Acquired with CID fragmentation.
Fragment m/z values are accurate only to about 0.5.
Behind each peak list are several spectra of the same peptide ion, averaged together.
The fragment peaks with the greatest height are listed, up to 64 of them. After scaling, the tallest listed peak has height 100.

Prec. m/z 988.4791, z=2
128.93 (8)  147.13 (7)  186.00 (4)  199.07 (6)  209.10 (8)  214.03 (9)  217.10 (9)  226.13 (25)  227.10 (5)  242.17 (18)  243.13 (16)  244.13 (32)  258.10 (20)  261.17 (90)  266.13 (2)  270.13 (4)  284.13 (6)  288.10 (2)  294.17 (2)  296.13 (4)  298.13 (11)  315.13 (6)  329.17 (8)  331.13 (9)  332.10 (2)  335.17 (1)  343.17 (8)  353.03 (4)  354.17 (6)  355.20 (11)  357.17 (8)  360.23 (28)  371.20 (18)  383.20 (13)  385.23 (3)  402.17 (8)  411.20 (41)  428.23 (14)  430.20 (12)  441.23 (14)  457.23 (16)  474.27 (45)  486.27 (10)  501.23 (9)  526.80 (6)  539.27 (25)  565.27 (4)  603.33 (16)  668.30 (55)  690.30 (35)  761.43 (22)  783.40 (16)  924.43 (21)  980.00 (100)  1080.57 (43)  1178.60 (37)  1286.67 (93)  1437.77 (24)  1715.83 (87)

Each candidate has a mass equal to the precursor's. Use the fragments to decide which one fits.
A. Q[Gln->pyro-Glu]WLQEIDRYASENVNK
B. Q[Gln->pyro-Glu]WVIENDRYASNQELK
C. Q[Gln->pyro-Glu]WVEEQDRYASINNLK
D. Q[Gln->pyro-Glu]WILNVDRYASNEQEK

Answer: A (Q[Gln->pyro-Glu]WLQEIDRYASENVNK). Matches among the b and y ions: 18 for A, 2 for B, 3 for C and 4 for D.

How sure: 99%
Explained peaks: 147.13 y1+, 261.17 y2+, 360.23 y3+, 474.27 y4+, 603.33 y5+, 690.30 y6+, 761.43 y7+, 924.43 y8+, 1080.57 y9+, 1437.77 y12+, 783.40 y13++, 298.13 b2+, 411.20 b3+, 539.27 b4+, 668.30 b5+, 526.80 b8++, 1286.67 b10+, 1715.83 b14+, 244.13 y2-NH3+, 343.17 y3-NH3+, 457.23 y4-NH3+, 1178.60 y10-NH3+, 270.13 a2+, 383.20 a3+